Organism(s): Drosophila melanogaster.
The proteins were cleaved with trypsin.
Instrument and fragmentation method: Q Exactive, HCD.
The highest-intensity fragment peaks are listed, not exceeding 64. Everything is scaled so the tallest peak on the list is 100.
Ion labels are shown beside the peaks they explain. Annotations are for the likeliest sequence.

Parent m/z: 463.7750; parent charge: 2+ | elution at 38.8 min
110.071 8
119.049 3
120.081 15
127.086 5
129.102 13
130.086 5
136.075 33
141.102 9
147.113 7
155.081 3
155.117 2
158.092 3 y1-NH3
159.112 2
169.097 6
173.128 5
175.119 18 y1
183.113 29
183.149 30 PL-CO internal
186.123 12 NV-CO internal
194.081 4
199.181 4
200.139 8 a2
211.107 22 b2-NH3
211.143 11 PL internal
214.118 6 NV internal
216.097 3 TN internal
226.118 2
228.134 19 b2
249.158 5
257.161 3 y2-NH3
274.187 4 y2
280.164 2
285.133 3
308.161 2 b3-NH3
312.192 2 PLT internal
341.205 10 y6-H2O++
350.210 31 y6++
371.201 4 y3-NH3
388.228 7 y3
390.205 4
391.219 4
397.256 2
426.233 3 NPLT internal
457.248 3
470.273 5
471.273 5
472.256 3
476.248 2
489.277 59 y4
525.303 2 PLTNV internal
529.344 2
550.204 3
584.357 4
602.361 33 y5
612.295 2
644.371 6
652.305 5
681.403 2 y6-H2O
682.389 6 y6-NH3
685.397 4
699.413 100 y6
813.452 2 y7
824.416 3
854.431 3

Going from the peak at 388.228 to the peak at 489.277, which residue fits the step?
They sit 101.049 apart, and that matches threonine (T) (residue mass 101.048).

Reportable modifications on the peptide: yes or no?
Modifications to report: none.

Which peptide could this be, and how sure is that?
LNPLTNVR, probability 99%

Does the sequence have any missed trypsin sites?
No missed sites.

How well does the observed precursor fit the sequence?
Taking 463.7745 as the calculated m/z, the error equals +1.0 ppm.

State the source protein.
Large ribosomal subunit protein uL4 (RpL4, P09180), residues 319 to 326.

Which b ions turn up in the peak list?
b2.